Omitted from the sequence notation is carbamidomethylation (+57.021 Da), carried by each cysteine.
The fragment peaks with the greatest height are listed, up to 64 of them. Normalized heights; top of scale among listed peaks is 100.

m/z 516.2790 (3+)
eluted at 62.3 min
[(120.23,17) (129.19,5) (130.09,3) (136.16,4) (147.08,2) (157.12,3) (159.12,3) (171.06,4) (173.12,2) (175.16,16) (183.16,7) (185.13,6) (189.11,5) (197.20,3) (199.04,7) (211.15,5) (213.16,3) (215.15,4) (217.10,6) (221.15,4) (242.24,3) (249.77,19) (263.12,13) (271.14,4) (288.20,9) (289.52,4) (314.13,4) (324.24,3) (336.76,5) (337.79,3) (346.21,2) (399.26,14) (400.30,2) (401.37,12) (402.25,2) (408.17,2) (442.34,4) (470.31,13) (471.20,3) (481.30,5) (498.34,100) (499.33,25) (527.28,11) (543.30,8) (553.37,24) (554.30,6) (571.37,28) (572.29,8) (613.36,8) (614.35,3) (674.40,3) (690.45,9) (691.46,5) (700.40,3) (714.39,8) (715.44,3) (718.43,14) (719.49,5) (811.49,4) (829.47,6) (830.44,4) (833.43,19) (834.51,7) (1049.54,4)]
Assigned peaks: y1 +R 175.16, y2 +L 288.20, y3 +L 401.37, y4 +P 498.34, y4²⁺ 249.77, y5 +D 613.36, y6 +T 714.39, y7 +D 829.47, b3 +RLE 399.26, b4 +A 470.31, b5 +T 571.37, b6 +F 718.43, b7 +D 833.43, b9 +TD 1049.54, y1-H2O 157.12, y4-NH3 481.30, y7-H2O 811.49, b5-H2O 553.37, b6-H2O 700.40, a1 129.19, a2 242.24, a4 442.34, a5 543.30, a6 690.45, F immonium 120.23, b3+i 400.30, y3+i 402.25, b4+i 471.20, y4+i 499.33, b5+i 572.29, y5+i 614.35, y6+i 715.44, b6+i 719.49, y7+i 830.44, b7+i 834.51
Suggested sequence: RLEATFDTDPLLR - 99%
Molecular formula: C68H111N19O22 | Precursor mass error: +0.0 ppm | Explained intensity: 76% | Cleavages seen: 10 of 12 | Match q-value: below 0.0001 | Protein match: Linear gramicidin synthetase subunit D (mps2, Q3L891) | Precursor neutral mass: 1545.815 Da | Stretches of unproven order: R1-E3

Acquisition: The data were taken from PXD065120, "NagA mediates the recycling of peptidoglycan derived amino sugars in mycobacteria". Origin (species): Mycolicibacterium smegmatis. Recorded for this sample: material: whole cells; medium: Middlebrook 7H9; time: mid-exponential phase (OD600 0.8); genotype: wild type. Proteins were subjected to digestion with trypsin. For these measurements the instrument was Orbitrap Fusion. Low-resolution MS/MS; allow 0.5 m/z on fragment masses.